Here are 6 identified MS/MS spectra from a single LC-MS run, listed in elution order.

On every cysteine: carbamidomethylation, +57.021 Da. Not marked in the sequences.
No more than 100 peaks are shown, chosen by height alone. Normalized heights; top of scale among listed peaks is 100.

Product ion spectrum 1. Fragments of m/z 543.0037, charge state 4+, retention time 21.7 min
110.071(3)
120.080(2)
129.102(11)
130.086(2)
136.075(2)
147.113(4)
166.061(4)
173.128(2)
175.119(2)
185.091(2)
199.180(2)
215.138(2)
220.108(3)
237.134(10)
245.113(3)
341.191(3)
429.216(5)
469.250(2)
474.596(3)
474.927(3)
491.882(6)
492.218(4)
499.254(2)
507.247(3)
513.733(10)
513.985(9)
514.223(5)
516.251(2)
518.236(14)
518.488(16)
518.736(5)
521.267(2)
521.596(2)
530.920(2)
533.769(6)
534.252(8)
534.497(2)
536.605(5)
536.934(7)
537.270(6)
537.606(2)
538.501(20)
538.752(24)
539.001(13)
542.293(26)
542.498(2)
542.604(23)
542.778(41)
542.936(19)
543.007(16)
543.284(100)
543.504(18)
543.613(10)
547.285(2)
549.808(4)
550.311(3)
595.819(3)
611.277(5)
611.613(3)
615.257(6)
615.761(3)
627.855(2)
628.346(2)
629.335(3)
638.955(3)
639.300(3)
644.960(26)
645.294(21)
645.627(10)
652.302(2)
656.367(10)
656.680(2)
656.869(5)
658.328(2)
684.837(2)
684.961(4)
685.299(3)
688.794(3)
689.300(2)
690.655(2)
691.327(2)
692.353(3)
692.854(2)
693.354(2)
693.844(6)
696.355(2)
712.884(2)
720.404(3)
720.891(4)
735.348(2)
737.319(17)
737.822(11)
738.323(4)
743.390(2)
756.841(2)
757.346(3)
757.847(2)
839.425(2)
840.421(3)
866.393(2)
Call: VHTTEKPFSCAECGRSFR, 90%
Chemical formula: C91H141N29O29S2; Error: -1.6 ppm; Matched intensity: 35%; Cleavages seen: 7 of 17; Neutral mass: 2167.986 Da
Peak labels: Imm-H at 110.071, Imm-F at 120.080, y1 at 175.119, b2 at 237.134, y12+++ at 491.882, y12+++ M+1 at 492.218, y17++++ at 518.236, y17++++ M+1 at 518.488, y17++++ M+2 at 518.736, precursor-H2O++++ at 538.501, precursor-NH3++++ at 538.752, precursor-NH3++++ M+1 at 539.001, precursor++++ at 543.007, y15+++ at 611.277, y15+++ M+1 at 611.613, y10++ at 615.257, y10++ M+1 at 615.761, y16+++ at 644.960, y16+++ M+1 at 645.294, y16+++ M+2 at 645.627, y11++ at 688.794, y11++ M+1 at 689.300, y12++ at 737.319, y12++ M+1 at 737.822, y12++ M+2 at 738.323

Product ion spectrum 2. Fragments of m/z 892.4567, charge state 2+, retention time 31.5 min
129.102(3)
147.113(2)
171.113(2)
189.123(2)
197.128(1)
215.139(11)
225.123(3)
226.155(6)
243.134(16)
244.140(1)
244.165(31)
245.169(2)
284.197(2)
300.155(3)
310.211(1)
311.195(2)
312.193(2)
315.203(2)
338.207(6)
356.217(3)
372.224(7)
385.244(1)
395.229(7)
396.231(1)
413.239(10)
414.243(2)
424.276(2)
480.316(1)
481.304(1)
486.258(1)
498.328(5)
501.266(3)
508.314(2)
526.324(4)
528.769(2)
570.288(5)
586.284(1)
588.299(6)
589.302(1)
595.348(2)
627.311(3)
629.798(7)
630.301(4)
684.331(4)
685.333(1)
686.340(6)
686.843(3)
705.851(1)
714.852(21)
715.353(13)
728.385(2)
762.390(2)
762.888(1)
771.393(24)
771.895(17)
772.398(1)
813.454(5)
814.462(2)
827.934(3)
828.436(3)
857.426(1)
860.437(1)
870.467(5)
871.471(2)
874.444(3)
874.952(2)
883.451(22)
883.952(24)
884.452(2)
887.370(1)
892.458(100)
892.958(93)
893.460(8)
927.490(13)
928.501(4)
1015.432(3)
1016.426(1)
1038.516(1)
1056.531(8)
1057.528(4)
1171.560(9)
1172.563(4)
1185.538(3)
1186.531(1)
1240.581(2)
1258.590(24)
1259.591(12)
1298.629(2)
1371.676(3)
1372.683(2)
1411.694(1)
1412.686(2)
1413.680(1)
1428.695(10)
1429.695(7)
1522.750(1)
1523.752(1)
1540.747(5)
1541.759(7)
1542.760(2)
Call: ELLGLSDEGGPKSEGAPK, 99%
Chemical formula: C76H126N20O29; Error: -0.6 ppm; Matched intensity: 93%; Cleavages seen: 15 of 17; Neutral mass: 1782.899 Da
Peak labels: y1-H2O at 129.102, y1 at 147.113, int LG at 171.113, a2 at 215.139, b2-H2O at 225.123, y2-H2O at 226.155, b2 at 243.134, b2 M+1 at 244.140, y2 at 244.165, y2 M+1 at 245.169, int LLG at 284.197, y3 at 315.203, b3-H2O at 338.207, b3 at 356.217, y4 at 372.224, a4 at 385.244, b4-H2O at 395.229, b4-H2O M+1 at 396.231, b4 at 413.239, b4 M+1 at 414.243, a5 at 498.328, y5 at 501.266, b5-H2O at 508.314, b5 at 526.324, y11++ at 528.769, y6-H2O at 570.288, y12++ at 586.284, y6 at 588.299, y6 M+1 at 589.302, b6-H2O at 595.348, y13++ at 629.798, y13++ M+1 at 630.301, y14++ at 686.340, y14++ M+1 at 686.843, y15-H2O++ at 705.851, y15++ at 714.852, y15++ M+1 at 715.353, b7 at 728.385, y16-H2O++ at 762.390, y16-H2O++ M+1 at 762.888, y16++ at 771.393, y16++ M+1 at 771.895, y16++ M+2 at 772.398, y17++ at 827.934, y17++ M+1 at 828.436, b8 at 857.426, y9 at 870.467, y9 M+1 at 871.471, precursor-H2O++ at 883.451, precursor-H2O++ M+1 at 883.952, precursor-H2O++ M+2 at 884.452, precursor++ at 892.458, precursor++ M+1 at 892.958, precursor++ M+2 at 893.460, y10 at 927.490, y10 M+1 at 928.501, y11-H2O at 1038.516, y11 at 1056.531, y11 M+1 at 1057.528, y12 at 1171.560, y12 M+1 at 1172.563, y13-H2O at 1240.581, y13 at 1258.590, y13 M+1 at 1259.591, y14 at 1371.676, y14 M+1 at 1372.683, b14 at 1412.686, b14 M+1 at 1413.680, y15 at 1428.695, y15 M+1 at 1429.695, b16-H2O at 1522.750, b16-H2O M+1 at 1523.752, b16 at 1540.747, b16 M+1 at 1541.759, b16 M+2 at 1542.760

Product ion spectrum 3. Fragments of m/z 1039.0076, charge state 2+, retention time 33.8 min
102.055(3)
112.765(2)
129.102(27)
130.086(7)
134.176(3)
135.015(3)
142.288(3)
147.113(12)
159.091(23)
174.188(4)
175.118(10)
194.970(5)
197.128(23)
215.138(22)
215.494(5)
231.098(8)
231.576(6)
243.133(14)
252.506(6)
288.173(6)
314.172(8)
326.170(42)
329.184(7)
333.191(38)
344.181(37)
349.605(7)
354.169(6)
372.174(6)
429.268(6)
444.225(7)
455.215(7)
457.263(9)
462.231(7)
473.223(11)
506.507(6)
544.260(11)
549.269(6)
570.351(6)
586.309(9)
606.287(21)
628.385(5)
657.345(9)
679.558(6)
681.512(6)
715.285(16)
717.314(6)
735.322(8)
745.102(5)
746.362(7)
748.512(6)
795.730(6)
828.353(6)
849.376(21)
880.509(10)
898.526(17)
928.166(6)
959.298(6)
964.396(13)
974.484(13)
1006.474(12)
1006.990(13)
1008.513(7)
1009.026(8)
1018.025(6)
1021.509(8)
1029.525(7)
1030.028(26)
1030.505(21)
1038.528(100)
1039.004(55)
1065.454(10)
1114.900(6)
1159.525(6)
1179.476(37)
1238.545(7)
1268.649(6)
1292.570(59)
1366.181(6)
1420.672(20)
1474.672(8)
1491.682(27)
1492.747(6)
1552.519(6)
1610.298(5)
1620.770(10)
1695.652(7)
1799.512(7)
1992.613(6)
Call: ITELEAKLNTDNEGSEWK, 99%
Chemical formula: C89H141N23O34; Error: -0.2 ppm; Matched intensity: 62%; Cleavages seen: 16 of 17; Neutral mass: 2076.001 Da
Peak labels: Imm-E at 102.055, y1-H2O at 129.102, y1-NH3 at 130.086, y1 at 147.113, Imm-W at 159.091, b2-H2O at 197.128, b2 at 215.138, int TE at 231.098, int EL at 243.133, int LEA at 314.172, b3-H2O at 326.170, int EAK at 329.184, y2 at 333.191, b3 at 344.181, int ELE at 372.174, a4 at 429.268, y3-H2O at 444.225, b4 at 457.263, y3 at 462.231, int TELE at 473.223, y4 at 549.269, b5 at 586.309, y5 at 606.287, b6 at 657.345, y6-H2O at 717.314, y6 at 735.322, y13++ at 746.362, y7 at 849.376, b8-H2O at 880.509, b8 at 898.526, y8 at 964.396, precursor-NH3++ at 1030.505, precursor++ at 1039.004, y9 at 1065.454, y10 at 1179.476, y11 at 1292.570, y12 at 1420.672, y13-NH3 at 1474.672, y13 at 1491.682, y14 at 1620.770

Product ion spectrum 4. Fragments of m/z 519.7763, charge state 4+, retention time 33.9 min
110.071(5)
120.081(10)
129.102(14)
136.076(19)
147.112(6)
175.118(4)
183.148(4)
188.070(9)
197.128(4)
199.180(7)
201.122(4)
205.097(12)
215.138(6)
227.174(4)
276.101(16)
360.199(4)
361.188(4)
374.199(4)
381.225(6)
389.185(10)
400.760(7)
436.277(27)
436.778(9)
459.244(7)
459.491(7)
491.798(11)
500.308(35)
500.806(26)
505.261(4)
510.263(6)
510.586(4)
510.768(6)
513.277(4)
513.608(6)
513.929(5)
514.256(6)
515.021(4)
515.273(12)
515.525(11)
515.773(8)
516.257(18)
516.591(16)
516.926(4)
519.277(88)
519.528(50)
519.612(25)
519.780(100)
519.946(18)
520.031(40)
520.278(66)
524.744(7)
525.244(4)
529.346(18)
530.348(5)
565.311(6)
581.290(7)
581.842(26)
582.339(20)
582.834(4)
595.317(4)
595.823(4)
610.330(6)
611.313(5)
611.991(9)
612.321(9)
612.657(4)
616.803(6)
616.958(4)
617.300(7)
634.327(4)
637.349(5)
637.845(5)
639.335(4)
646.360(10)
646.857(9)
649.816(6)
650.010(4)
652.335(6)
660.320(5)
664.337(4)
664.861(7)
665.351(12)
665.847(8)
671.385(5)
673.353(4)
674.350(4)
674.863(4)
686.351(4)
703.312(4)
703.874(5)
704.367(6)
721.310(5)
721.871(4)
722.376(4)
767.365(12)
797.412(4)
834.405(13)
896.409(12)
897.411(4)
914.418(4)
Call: ELRPSSDEYQAARATLLR, 90%
Chemical formula: C88H146N28O30; Error: +0.1 ppm; Matched intensity: 49%; Cleavages seen: 8 of 17; Neutral mass: 2075.076 Da
Peak labels: Imm-Y at 136.076, y1 at 175.118, a2 at 215.138, b3-H2O at 381.225, y7++ at 400.760, y8++ at 436.277, y8++ M+1 at 436.778, y16++++ at 459.244, y16++++ M+1 at 459.491, y9-NH3++ at 491.798, y9++ at 500.308, y9++ M+1 at 500.806, precursor-H2O++++ at 515.273, precursor-NH3++++ at 515.525, precursor-NH3++++ M+1 at 515.773, precursor++++ at 519.780, precursor++++ M+1 at 520.031, precursor++++ M+2 at 520.278, b5-H2O at 565.311, y10++ at 581.842, y10++ M+1 at 582.339, y16+++ at 611.991, y16+++ M+1 at 612.321, y16+++ M+2 at 612.657, y11-H2O++ at 637.349, y11-NH3++ at 637.845, y11++ at 646.360, y11++ M+1 at 646.857, b6-H2O at 652.335, y12++ at 703.874, b7-H2O at 767.365, b8-H2O at 896.409, b8-H2O M+1 at 897.411, b8 at 914.418

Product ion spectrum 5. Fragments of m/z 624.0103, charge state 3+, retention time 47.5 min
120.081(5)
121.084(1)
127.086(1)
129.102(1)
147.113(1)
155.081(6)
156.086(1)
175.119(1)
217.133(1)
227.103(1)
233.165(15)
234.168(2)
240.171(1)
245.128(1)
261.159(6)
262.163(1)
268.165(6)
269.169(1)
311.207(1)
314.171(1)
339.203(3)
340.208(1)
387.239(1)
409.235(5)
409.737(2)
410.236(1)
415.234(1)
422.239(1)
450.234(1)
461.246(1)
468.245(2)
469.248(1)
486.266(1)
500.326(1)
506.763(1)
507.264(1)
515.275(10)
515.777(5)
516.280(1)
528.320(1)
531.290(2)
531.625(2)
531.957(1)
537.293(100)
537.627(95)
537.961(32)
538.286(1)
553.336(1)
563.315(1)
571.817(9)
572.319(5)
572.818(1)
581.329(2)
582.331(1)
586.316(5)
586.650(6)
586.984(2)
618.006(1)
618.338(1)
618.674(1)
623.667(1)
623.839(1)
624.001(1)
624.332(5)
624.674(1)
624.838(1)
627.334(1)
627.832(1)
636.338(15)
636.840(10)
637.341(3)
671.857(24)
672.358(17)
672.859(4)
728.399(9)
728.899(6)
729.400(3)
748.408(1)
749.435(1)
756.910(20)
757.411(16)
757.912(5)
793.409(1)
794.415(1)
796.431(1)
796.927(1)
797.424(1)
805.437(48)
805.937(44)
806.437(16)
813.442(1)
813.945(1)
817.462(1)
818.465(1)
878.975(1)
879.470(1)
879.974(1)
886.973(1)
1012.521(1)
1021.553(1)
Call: IFPGLAELPDLSRGSAAR, 90%
Chemical formula: C83H136N24O25; Error: -0.9 ppm; Matched intensity: 95%; Cleavages seen: 11 of 17; Neutral mass: 1869.009 Da
Peak labels: Imm-F at 120.081, Imm-F M+1 at 121.084, int PG-CO at 127.086, int PG at 155.081, int PG M+1 at 156.086, y1 at 175.119, int FP-CO at 217.133, a2 at 233.165, a2 M+1 at 234.168, int FP at 245.128, b2 at 261.159, b2 M+1 at 262.163, int PGL at 268.165, int PGL M+1 at 269.169, int LAE at 314.171, int PGLA at 339.203, int PGLA M+1 at 340.208, a4 at 387.239, y8++ at 409.235, y8++ M+1 at 409.737, y8++ M+2 at 410.236, b4 at 415.234, y5 at 461.246, int PGLAE at 468.245, int PGLAE M+1 at 469.248, a5 at 500.326, y10-NH3++ at 506.763, y10-NH3++ M+1 at 507.264, y10++ at 515.275, y10++ M+1 at 515.777, y10++ M+2 at 516.280, b5 at 528.320, y16+++ at 537.293, y16+++ M+1 at 537.627, y16+++ M+2 at 537.961, y11++ at 571.817, y11++ M+1 at 572.319, y11++ M+2 at 572.818, int PGLAEL at 581.329, int PGLAEL M+1 at 582.331, y17+++ at 586.316, y17+++ M+1 at 586.650, y17+++ M+2 at 586.984, precursor-H2O+++ at 618.006, precursor-NH3+++ at 618.338, precursor-NH3+++ M+1 at 618.674, y12-H2O++ at 627.334, y12-H2O++ M+1 at 627.832, y12++ at 636.338, y12++ M+1 at 636.840, y12++ M+2 at 637.341, y13++ at 671.857, y13++ M+1 at 672.358, y13++ M+2 at 672.859, b7 at 728.399, b7 M+1 at 729.400, y15++ at 756.910, y15++ M+1 at 757.411, y15++ M+2 at 757.912, y16-H2O++ at 796.431, y16-NH3++ at 796.927, y16-NH3++ M+1 at 797.424, y16++ at 805.437, y16++ M+1 at 805.937, y16++ M+2 at 806.437, y8 at 817.462, y8 M+1 at 818.465, y17++ at 878.975, y17++ M+1 at 879.470, y17++ M+2 at 879.974, y10-NH3 at 1012.521

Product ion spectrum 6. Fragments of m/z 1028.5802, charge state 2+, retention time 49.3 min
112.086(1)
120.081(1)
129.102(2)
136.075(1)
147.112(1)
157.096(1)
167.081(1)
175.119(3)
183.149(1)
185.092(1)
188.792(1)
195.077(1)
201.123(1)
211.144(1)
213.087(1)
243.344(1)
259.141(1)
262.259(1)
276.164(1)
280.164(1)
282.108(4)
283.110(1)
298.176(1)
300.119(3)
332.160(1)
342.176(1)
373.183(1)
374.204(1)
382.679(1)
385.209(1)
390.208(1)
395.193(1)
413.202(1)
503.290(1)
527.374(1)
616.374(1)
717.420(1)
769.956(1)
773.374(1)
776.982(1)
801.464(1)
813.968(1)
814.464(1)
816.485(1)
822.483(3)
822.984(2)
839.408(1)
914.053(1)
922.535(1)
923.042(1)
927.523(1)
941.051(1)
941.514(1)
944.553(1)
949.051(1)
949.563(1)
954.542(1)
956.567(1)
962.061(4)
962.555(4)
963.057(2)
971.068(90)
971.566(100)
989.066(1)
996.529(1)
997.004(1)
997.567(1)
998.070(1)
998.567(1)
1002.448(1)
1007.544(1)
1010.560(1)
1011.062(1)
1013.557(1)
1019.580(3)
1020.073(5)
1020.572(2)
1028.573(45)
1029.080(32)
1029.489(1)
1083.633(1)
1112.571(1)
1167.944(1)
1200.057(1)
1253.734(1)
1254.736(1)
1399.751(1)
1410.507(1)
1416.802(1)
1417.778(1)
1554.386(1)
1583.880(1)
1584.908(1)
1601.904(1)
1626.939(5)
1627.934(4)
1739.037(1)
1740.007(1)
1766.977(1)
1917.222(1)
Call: DPSIPIYGLRQSILLNTR, 90%
Chemical formula: C92H154N26O27; Error: -0.9 ppm; Matched intensity: 71%; Cleavages seen: 12 of 17; Neutral mass: 2055.146 Da
Peak labels: Imm-R-NH3 at 112.086, Imm-Y at 136.075, y1 at 175.119, int IP-CO at 183.149, a2 at 185.092, b2-H2O at 195.077, int SI at 201.123, int IP at 211.144, b2 at 213.087, y2-NH3 at 259.141, y2 at 276.164, int PSI-H2O at 280.164, b3-H2O at 282.108, b3-H2O M+1 at 283.110, int PSI at 298.176, b3 at 300.119, y3-NH3 at 373.183, int PIY at 374.204, a4 at 385.209, y3 at 390.208, b4-H2O at 395.193, b4 at 413.202, y4 at 503.290, y5 at 616.374, y12++ at 717.420, y14-NH3++ at 813.968, y14-NH3++ M+1 at 814.464, y7 at 816.485, y14++ at 822.483, y14++ M+1 at 822.984, y16++ at 922.535, y16++ M+1 at 923.042, y8-NH3 at 927.523, y8 at 944.553, y17-H2O++ at 962.061, y17-H2O++ M+1 at 962.555, y17-H2O++ M+2 at 963.057, y17++ at 971.068, y17++ M+1 at 971.566, precursor-H2O++ at 1019.580, precursor-NH3++ at 1020.073, precursor-NH3++ M+1 at 1020.572, y9-NH3 at 1083.633, y11-NH3 at 1253.734, y11-NH3 M+1 at 1254.736, y12-NH3 at 1416.802, y14-NH3 at 1626.939, y14-NH3 M+1 at 1627.934, y15-H2O at 1739.037, y15-NH3 at 1740.007

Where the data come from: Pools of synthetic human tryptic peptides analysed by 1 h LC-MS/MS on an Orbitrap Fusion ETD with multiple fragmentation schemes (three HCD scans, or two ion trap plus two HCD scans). The sample: run type: standard. Acquired with HCD fragmentation. Sample: chemically synthesised peptides.